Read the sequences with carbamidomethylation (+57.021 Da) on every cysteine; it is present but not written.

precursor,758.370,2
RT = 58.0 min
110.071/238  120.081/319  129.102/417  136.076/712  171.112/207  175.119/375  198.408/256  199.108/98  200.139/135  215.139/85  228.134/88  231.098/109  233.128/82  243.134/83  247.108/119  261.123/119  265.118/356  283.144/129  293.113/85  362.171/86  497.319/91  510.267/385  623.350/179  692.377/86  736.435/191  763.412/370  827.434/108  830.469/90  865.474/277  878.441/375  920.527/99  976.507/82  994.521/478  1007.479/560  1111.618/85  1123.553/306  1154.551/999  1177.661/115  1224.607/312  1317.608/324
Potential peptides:
1. TPYFEDASMSVLR, probability 0.90
Bond coverage: 7 of 12
Protein match: Protein kinase (A0A3Q0KL05)
Residues: 310-322
Taxon: Schistosoma mansoni
Cleavage: one end was not made by the enzyme
Stretches of unproven order: T1-P2, S8-L12
Marked peaks: 120.081 is Imm-F; 136.076 is Imm-Y; 171.112 is a2; 175.119 is y1; 199.108 is b2; 233.128 is PY-CO internal; 261.123 is PY internal; 362.171 is b3; 692.377 is y6; 763.412 is y7; 878.441 is y8; 1007.479 is y9; 1154.551 is y10; 1317.608 is y11

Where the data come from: The sample was taken from Schistosoma mansoni. Recorded for this sample: material: esophageal fragment; time: adult, 45 days after mouse infection. Proteolysis was carried out with trypsin.